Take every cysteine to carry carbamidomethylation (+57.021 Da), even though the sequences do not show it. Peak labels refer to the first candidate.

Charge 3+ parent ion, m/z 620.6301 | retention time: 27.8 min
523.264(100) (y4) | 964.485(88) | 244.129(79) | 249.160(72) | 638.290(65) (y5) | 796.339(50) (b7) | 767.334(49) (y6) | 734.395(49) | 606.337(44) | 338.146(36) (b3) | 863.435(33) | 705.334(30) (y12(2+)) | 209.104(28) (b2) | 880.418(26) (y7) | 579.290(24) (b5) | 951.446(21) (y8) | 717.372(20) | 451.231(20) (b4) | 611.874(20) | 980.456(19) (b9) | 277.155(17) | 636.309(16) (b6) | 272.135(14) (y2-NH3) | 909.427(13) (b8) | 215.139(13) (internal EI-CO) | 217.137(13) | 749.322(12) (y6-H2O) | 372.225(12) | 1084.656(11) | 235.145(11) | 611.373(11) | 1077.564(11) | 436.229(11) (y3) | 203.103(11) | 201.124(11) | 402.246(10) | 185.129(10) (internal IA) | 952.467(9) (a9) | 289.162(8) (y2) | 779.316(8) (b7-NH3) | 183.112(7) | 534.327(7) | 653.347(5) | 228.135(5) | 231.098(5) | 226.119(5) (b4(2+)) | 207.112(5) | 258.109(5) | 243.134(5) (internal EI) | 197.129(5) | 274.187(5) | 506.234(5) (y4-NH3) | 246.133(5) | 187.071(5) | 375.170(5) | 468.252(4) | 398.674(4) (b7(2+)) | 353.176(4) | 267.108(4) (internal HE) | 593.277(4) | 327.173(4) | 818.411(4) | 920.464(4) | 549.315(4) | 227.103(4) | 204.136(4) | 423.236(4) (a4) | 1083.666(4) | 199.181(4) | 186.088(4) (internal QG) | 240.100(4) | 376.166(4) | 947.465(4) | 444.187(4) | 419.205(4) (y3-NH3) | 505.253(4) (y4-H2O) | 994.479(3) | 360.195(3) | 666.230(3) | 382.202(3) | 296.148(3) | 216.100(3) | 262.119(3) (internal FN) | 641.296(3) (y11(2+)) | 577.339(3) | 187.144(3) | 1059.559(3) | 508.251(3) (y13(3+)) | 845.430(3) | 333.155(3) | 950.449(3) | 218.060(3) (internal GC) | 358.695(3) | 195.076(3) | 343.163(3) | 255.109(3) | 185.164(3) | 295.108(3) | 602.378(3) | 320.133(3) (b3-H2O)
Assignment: AHEIQGCIALEN(deam)SFNR, probability 99%
Elemental formula: C78H122N24O27S | Theoretical neutral mass: 1858.8632 Da | Mass error: +2.8 ppm | Bond coverage: 13 of 15 | Observed mass: 1858.868 Da | Order not shown by the fragments: A1-H2, N15-R16

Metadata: Experimental condition: organism: Escherichia coli prey with Bdellovibrio bacteriovorus predator; strain: B. bacteriovorus HD100 Δbd0875 on E. coli S17-1; material: empty bdelloplasts enriched by Percoll gradient; genotype: predator deletion of bd0875 (MIDAS adhesin). Peptides were produced with trypsin as the protease. Instrument: Q Exactive, HCD.